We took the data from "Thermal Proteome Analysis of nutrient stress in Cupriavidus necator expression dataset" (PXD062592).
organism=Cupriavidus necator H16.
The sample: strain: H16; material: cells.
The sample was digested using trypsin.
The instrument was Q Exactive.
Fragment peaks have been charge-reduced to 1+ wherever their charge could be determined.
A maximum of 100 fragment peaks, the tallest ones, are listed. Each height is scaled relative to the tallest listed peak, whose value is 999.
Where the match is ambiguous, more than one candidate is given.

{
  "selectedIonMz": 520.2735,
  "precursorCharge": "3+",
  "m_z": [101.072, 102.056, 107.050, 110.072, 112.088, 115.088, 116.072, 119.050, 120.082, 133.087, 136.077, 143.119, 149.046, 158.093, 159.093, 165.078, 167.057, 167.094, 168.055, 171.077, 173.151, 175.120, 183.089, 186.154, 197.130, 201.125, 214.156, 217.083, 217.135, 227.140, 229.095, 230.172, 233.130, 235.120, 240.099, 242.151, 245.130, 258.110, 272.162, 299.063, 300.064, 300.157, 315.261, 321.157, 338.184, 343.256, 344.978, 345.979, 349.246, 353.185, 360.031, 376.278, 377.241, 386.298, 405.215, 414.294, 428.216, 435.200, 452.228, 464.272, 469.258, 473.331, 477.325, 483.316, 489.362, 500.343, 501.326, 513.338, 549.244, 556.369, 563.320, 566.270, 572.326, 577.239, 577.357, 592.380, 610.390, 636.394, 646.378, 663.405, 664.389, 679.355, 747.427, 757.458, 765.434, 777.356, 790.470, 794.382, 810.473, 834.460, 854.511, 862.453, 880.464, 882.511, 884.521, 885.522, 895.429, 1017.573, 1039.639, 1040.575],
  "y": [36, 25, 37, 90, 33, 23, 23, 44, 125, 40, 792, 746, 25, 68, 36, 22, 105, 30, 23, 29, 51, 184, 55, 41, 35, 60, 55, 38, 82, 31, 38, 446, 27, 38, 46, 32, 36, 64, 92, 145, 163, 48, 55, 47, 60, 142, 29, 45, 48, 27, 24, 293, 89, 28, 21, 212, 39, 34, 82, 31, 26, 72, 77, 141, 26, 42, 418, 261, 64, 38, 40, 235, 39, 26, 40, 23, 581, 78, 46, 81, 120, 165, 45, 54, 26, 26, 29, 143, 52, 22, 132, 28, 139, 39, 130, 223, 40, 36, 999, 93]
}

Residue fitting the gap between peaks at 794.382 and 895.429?
Between the peaks lies a gap of 101.047, matching threonine (T), for which the residue mass is 101.048.

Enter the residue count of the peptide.
Residues: 11.

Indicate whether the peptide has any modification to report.
Yes. Modification list: a TMT 6/10/11-plex tag on the N-terminus.

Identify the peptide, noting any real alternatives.
[TMT6plex]-LASYTDLNNYR
Confidence: 0.99
Other possibilities: none

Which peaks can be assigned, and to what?
112.088 R-NH3 immonium
136.077 Y immonium
158.093 y1-NH3
175.120 y1
230.172 tag ion
315.261 a1
321.157 y2-NH3
338.184 y2
343.256 b1
386.298 a2
414.294 b2
435.200 y3-NH3
452.228 y3
473.331 a3
483.316 b3-H2O
501.326 b3
549.244 y4-NH3
566.270 y4
636.394 a4
646.378 b4-H2O
664.389 b4
679.355 y5
747.427 b5-H2O
765.434 b5
777.356 y6-NH3
794.382 y6
862.453 b6-H2O
880.464 b6
895.429 y7

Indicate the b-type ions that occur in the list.
b1, b2, b3, b4, b5 and b6.

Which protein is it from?
SCP domain-containing protein (PHG342, Q7WX00), residues 93 to 103; number of other genes with the same peptide: 1.

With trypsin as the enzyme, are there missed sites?
Zero missed sites.

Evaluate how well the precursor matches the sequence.
The calculated m/z is 520.2736, so the error is -0.2 ppm.